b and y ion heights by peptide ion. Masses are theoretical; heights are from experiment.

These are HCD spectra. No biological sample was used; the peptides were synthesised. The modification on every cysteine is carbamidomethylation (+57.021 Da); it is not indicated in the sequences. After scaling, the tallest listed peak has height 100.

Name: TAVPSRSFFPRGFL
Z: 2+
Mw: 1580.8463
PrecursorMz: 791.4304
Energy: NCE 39
m_z: [132.102,173.092,272.160,279.170,492.293,563.811,589.346,612.346,623.838,652.349,655.854,699.378,725.883,736.414,740.907,846.447,883.482,970.515,993.515,1213.648,1310.700]
int: [4.0,100.0,9.0,5.0,2.0,1.0,17.0,5.0,13.0,3.0,16.0,3.0,4.0,11.0,5.0,6.0,8.0,21.0,14.0,2.0,5.0]
annotation: ["y1","b2","b3","y2","y4","y9(2+)","y5","b6","b11(2+)","b12(2+)","y11(2+)","b7","b13(2+)","y6","y13(2+)","b8","y7","y8","b9","y10","y11"]

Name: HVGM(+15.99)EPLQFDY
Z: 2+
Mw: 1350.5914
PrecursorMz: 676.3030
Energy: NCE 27
m_z: [182.081,237.135,285.621,294.156,297.108,334.147,390.689,441.191,444.177,454.718,528.253,570.234,572.235,585.766,667.287,780.371,782.372,908.429,1055.498,1170.525]
int: [48.0,7.0,4.0,1.0,59.0,45.0,18.0,8.0,21.0,13.0,12.0,83.0,5.0,2.0,10.0,72.0,9.0,100.0,31.0,26.0]
annotation: ["y1","b2","b5(2+)","b3","y2","b6(2+)","b7(2+)","b4","y3","b8(2+)","b9(2+)","b5","y4","b10(2+)","b6","b7","y6","b8","b9","b10"]

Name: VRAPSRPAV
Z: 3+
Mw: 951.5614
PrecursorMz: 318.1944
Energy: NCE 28
m_z: [118.086,164.111,189.123,256.177,286.176,313.685,327.214,334.204,382.730,418.248,427.254,442.277,511.299,529.309,626.362,764.453]
int: [22.0,3.0,4.0,21.0,8.0,3.0,31.0,73.0,28.0,100.0,23.0,11.0,9.0,36.0,8.0,5.0]
annotation: ["y1","b3(2+)","y2","b2","y3","y6(2+)","b3","b6(2+)","b7(2+)","b8(2+)","y8(2+)","y4","b5","y5","y6","b7"]

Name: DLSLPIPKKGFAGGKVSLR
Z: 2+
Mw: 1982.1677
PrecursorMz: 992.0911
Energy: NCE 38
m_z: [175.119,229.118,288.203,316.150,375.235,429.234,474.303,496.288,526.287,560.335,602.398,624.383,659.420,672.909,716.441,729.451,777.978,787.478,934.547,991.568,1119.663,1247.758,1344.811,1457.895,1554.948]
int: [45.6,73.3,8.9,77.8,7.8,6.7,5.6,4.4,10.0,41.1,8.9,21.1,5.6,65.6,21.1,3.3,8.9,26.7,16.7,100.0,45.6,13.3,95.6,5.6,12.2]
annotation: ["y1","b2","y2","b3","y3","b4","y4","y10(2+)","b5","y11(2+)","y5","y12(2+)","y6","y13(2+)","y7","y14(2+)","y15(2+)","y8","y9","y10","y11","y12","y13","y14","y15"]

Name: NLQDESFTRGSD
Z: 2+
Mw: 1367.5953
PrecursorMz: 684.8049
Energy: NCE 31
m_z: [134.045,228.134,356.193,434.199,535.247,682.315,769.348,898.390,1013.417,1141.476]
int: [3.0,43.0,25.0,15.0,30.0,32.0,56.0,51.0,100.0,77.0]
annotation: ["y1","b2","b3","y4","y5","y6","y7","y8","y9","y10"]

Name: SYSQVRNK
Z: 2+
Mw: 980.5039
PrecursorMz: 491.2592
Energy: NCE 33
m_z: [147.113,251.103,261.156,366.212,417.257,447.743,516.325,644.384,731.416,835.406]
int: [26.0,22.0,4.0,23.0,7.0,6.0,15.0,21.0,100.0,7.0]
annotation: ["y1","b2","y2","y6(2+)","y3","y7(2+)","y4","y5","y6","b7"]

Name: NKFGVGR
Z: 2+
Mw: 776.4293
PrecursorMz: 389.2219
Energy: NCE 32
m_z: [175.119,232.140,243.145,331.209,332.200,388.230,390.214,535.299,663.394]
int: [45.0,5.0,7.0,4.0,5.0,58.0,6.0,100.0,4.0]
annotation: ["y1","y2","b2","y3","y6(2+)","y4","b3","y5","y6"]